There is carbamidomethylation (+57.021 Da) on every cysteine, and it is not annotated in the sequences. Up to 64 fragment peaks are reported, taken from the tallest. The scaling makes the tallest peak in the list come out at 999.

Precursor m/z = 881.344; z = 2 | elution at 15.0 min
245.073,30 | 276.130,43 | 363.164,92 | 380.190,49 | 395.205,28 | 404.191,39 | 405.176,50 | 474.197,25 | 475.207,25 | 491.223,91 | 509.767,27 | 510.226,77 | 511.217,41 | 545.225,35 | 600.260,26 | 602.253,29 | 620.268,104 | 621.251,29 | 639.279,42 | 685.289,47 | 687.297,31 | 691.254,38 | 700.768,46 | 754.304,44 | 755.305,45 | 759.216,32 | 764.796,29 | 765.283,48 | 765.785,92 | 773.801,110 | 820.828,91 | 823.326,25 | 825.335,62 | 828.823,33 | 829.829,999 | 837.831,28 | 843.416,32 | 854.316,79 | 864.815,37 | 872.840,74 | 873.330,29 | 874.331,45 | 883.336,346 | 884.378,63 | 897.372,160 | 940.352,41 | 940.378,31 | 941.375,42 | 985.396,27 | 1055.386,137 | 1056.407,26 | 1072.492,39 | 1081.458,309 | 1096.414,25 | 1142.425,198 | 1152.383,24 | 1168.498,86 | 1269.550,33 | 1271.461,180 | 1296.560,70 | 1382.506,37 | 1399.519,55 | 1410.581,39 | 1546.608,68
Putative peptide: SQFQESDDADEDYGR
Confidence in the match: 99%
Alternatives: none found
Formula: C71H100N20O33
Monoisotopic mass: 1760.6762 Da
Intensity explained: 36%
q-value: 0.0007
Source protein: Nuclear ubiquitous casein and cyclin-dependent kinase substrate 1 (Nucks1, Q80XU3)
Species: Mus musculus
Precursor neutral mass: 1760.673 Da
Specificity: one end was not made by the enzyme
Order not fixed by the main ion series: Y13-R15
Annotated peaks: {"b3": 363.164, "y3": 395.205, "internal-QFQ": 404.191, "internal-FQE": 405.176, "b4-NH3": 474.197, "b4": 491.223, "y4": 510.226, "b5-H2O": 602.253, "b5": 620.268, "y5-H2O": 621.251, "y5": 639.279, "y12-H2O^2": 691.254, "y6": 754.304, "y13-H2O^2": 764.796, "y13-NH3^2": 765.283, "y13^2": 773.801, "y7": 825.335, "y14-H2O^2": 828.823, "y14^2": 837.831, "p-NH3^2": 872.840, "y8": 940.352, "y9": 1055.386, "y10": 1142.425, "y11": 1271.461, "y12-NH3": 1382.506, "y12": 1399.519, "y13": 1546.608}

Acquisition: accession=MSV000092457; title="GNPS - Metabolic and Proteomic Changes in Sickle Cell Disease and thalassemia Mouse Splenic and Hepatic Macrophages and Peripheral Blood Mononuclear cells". Organism of origin: Mus musculus. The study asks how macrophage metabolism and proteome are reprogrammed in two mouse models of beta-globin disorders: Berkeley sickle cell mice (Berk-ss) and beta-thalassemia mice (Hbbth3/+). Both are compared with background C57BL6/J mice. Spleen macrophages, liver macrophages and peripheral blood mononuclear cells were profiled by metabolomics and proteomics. Digestion protease: trypsin. Mass spectrometer used: timsTOF Pro 2.